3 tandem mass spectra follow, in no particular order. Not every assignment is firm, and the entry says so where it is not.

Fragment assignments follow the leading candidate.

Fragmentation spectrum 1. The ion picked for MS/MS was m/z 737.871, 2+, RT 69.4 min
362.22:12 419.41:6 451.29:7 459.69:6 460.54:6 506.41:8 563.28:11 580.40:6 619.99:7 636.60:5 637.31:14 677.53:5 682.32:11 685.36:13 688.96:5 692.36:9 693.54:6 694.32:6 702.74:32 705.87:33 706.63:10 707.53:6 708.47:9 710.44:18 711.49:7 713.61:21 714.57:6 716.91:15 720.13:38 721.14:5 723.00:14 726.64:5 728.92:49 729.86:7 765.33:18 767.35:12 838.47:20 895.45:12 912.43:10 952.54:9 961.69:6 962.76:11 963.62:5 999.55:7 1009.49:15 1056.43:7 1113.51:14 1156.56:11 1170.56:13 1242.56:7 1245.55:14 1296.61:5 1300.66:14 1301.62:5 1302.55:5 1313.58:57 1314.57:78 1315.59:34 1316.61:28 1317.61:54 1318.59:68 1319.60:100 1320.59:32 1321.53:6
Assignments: 580.40 is y6, 637.31 is y7, 708.47 is y8, 765.33 is y9, 912.43 is y10, 999.55 is y11, 1056.43 is y12, 1113.51 is y13, 362.22 is b1, 419.41 is b2, 563.28 is b4, 710.44 is b5, 767.35 is b6, 838.47 is b7, 895.45 is b8, 952.54 is b9, 1009.49 is b10, 1156.56 is b11, 1300.66 is b13, 692.36 is b5-H2O, 682.32 is a5, 728.92 is parent-H2O++, 711.49 is b5 M+1, 1301.62 is b13 M+1
Proposed peptide: [TMTpro]-GGGSFGAGGGFGSR
Reliability: 99%
Alternatives: none

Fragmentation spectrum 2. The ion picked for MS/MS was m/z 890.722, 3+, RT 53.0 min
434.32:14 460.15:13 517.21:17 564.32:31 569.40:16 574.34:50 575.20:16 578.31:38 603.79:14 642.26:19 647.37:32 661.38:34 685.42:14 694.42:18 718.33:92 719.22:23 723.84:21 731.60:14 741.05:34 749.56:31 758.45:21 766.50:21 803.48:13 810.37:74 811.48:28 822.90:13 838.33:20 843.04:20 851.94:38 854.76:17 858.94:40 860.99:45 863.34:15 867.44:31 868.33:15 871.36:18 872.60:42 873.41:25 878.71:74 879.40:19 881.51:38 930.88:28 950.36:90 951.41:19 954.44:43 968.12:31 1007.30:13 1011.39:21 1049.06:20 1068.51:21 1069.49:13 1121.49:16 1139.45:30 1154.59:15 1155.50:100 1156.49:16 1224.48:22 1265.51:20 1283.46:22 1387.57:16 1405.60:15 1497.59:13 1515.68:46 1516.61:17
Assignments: 460.15 is y6, 517.21 is y7, 574.34 is y8, 661.38 is y9, 718.33 is y10, 881.51 is y11, 1139.45 is y15, 1283.46 is y17, 642.26 is y17++, 723.84 is y18++, 1515.68 is y19, 758.45 is y19++, 858.94 is y22++, 930.88 is y24++, 647.37 is b6, 810.37 is b7, 867.44 is b8, 954.44 is b9, 1011.39 is b10, 1068.51 is b11, 1155.50 is b12, 1224.48 is b13, 1387.57 is b14, 766.50 is b16++, 851.94 is b19++, 1049.06 is b23++, 863.34 is y11-H2O, 1121.49 is y15-H2O, 1265.51 is y17-H2O, 1497.59 is y19-H2O, 843.04 is b19-H2O++, 968.12 is b21-H2O++, 575.20 is y8 M+1, 719.22 is y10 M+1, 811.48 is b7 M+1, 868.33 is b8 M+1, 1156.49 is b12 M+1, 1516.61 is y19 M+1
Proposed peptide: [TMTpro]-GGGGGGYGSGGSS[Dehydrated]YGSGGGSYGSGGGGGGGR
Reliability: 65%
Alternatives: [TMTpro]-GGGGGGYGSGGS[Dehydrated]SYGSGGGSYGSGGGGGGGR (15%); [TMTpro]-GGGGGGYGSGGSSYGS[Dehydrated]GGGSYGSGGGGGGGR (10%)
These differ only in where the modification sits.

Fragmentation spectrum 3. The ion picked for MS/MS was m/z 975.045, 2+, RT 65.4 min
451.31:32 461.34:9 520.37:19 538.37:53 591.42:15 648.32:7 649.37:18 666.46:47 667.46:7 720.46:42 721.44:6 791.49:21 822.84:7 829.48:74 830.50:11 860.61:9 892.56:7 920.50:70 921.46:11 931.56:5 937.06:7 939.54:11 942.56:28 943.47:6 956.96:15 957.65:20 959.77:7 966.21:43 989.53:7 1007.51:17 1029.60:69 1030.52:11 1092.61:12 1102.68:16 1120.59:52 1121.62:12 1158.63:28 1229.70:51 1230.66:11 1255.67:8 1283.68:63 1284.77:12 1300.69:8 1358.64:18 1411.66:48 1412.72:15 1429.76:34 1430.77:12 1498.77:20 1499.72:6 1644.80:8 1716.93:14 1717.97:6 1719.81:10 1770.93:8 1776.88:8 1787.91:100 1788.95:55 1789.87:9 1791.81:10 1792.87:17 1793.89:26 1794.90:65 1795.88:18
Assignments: 451.31 is y1, 538.37 is y2, 666.46 is y3, 829.48 is y4, 942.56 is y5, 1029.60 is y6, 1158.63 is y7, 1229.70 is y8, 1358.64 is y9, 1429.76 is y10, 931.56 is y11++, 520.37 is b2, 591.42 is b3, 720.46 is b4, 791.49 is b5, 920.50 is b6, 1007.51 is b7, 1120.59 is b8, 1283.68 is b9, 1411.66 is b10, 1498.77 is b11, 648.32 is y3-H2O, 649.37 is y3-NH3, 989.53 is b7-H2O, 1102.68 is b8-H2O, 892.56 is a6, 1092.61 is a8, 1255.67 is a9, 966.21 is parent-H2O++, 667.46 is y3 M+1, 721.44 is b4 M+1, 830.50 is y4 M+1, 921.46 is b6 M+1, 943.47 is y5 M+1, 1030.52 is y6 M+1, 1121.62 is b8 M+1, 1230.66 is y8 M+1, 1284.77 is b9 M+1, 1430.77 is y10 M+1, 1499.72 is b11 M+1
Proposed peptide: SK[TMTpro]AEAESLYQSK[TMTpro]
Reliability: 99%
Alternatives: none

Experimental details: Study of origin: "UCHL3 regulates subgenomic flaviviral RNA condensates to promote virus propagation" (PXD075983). The biological material was derived from Homo sapiens. The study asks which host proteins associate with Zika virus subgenomic flaviviral RNA (sfRNA) during infection. HEK293 cells expressing a BoxB-tagged sfRNA or a control RNA motif together with the BASU biotin ligase were infected with Zika virus or mock-infected, and biotinylated proteins were captured on streptavidin and quantified by isobaric-labelled LC-MS/MS. Proteins were cut into peptides with trypsin. The measurements used Q Exactive HF as the mass spectrometer and CID for fragmentation. Low-resolution MS/MS; allow 0.5 m/z on fragment masses.